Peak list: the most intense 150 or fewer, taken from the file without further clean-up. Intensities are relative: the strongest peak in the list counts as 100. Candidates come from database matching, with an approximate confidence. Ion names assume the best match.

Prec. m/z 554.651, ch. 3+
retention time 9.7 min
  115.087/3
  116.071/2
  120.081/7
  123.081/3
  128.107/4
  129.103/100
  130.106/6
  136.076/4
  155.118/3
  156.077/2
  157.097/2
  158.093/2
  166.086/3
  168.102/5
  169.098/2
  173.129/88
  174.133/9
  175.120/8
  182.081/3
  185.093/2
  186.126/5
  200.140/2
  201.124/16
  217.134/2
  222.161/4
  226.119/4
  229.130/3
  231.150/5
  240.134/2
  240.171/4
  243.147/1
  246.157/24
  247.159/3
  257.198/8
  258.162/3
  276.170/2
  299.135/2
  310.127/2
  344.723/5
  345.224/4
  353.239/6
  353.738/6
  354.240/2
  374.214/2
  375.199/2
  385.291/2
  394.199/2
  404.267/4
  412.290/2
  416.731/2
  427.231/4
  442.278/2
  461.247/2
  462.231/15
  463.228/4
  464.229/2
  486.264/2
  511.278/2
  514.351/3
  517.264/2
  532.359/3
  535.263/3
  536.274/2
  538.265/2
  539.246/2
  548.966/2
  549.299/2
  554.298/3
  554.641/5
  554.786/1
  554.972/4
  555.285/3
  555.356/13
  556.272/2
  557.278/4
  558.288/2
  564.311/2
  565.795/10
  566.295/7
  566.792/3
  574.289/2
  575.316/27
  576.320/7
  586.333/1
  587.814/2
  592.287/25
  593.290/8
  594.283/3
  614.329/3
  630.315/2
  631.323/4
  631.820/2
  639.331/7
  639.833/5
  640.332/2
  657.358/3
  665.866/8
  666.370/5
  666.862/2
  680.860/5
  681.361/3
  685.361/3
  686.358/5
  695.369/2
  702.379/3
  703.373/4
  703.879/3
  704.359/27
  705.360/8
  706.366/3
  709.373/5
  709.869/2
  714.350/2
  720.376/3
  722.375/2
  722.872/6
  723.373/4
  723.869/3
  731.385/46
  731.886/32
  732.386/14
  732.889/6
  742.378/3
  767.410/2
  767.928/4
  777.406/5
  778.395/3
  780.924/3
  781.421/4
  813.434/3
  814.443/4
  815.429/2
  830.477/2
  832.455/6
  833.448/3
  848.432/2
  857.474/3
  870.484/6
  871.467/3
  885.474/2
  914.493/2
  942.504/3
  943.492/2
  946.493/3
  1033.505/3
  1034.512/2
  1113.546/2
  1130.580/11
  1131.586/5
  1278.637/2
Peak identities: 175.120 (y1); 246.157 (y2); 375.199 (y3); 462.231 (y4); 575.316 (y5); 704.359 (y6); 832.455 (y7); 416.731 (y7²⁺); 946.493 (y8); 517.264 (y9²⁺); 1130.580 (y10); 565.795 (y10²⁺); 639.331 (y11²⁺); 703.373 (y12²⁺); 257.198 (b2); 129.103 (b2²⁺); 385.291 (b3); 532.359 (b4); 158.093 (y1-NH3); 229.130 (y2-NH3); 814.443 (y7-H2O); 815.429 (y7-NH3); 1113.546 (y10-NH3); 557.278 (y10-NH3²⁺); 240.171 (b2-NH3); 514.351 (b4-H2O); 157.097 (internal-PS-CO); 173.129 (internal-LS-CO); 185.093 (internal-PS); 201.124 (internal-LS); 243.147 (internal-NK); 276.170 (internal-KF); 299.135 (internal-PSN); 404.267 (internal-KKF); 427.231 (internal-PSNK); 556.272 (internal-PSNKE); 120.081 (immonium F); 174.133 (internal-LS-CO 13C); 247.159 (y2 13C); 566.295 (y10²⁺ 13C); 566.792 (y10²⁺ 13C2); 576.320 (y5 13C); 639.833 (y11²⁺ 13C); 640.332 (y11²⁺ 13C2); 703.879 (y12²⁺ 13C); 705.360 (y6 13C); 706.366 (y6 13C2); 1131.586 (y10 13C)
Candidate peptides:
  KKKFPSNKELSEAR	firm
Calculated monoisotopic mass: 1660.9261 Da | Share of listed intensity explained: 52% | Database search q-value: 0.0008 | Protein match: Putative Outer membrane protein, OmpA/MotB family (NITMOv2_0198, A0A0K2G6R5) | Protein positions: 354-367 | Organism: Nitrospira moscoviensis | Observed mass: 1660.931 Da | Specificity: one end was not made by the enzyme

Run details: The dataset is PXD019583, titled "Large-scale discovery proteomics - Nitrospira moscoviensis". The sample was sourced from Nitrospira moscoviensis. The protease here was chymotrypsin. Source instrument: Q Exactive.